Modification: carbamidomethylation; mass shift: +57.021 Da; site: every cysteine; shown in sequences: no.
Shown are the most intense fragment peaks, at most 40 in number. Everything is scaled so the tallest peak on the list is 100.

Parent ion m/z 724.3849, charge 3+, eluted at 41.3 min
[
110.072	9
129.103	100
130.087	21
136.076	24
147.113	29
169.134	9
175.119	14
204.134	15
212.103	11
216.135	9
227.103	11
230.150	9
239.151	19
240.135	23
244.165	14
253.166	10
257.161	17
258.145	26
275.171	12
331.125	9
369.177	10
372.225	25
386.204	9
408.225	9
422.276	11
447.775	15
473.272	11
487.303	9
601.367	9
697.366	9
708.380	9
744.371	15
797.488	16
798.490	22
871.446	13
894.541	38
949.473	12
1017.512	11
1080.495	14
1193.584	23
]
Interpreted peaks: y1-18 at 129.103; y9 at 894.541; y1 at 147.113; y3-17 at 258.145; y4 at 372.225; immonium Y at 136.076; y1-17 at 130.087; y3-18 at 257.161; y8 at 797.488; y9^2+ at 447.775; y2 at 204.134; y3 at 275.171; internal PGG at 212.103; y5 at 473.272; internal PPVK at 422.276; b3 at 331.125; y6 at 601.367
Peptide call: ESNYTKPGGTLEPPVKTPAGK [90%]
PTMs: none
Precursor error: +2.7 ppm
Intensity explained: 57%
Bond coverage: 9 of 20
Protein match: Deaminated glutathione amidase (Nit1, Q8VDK1)
Neutral mass: 2170.133 Da

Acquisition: Sampled organism(s): Mus musculus. Recorded for this sample: strain: C57BL/6J; material: isolated lung alveolar type 2 cells; genotype: Sftpc I73T knock-in with Emc3 deletion in AT2 cells (I73T/CreERT;Emc3 flox/flox). Protease: trypsin. Precursors were fragmented using HCD; instrument: Q Exactive HF.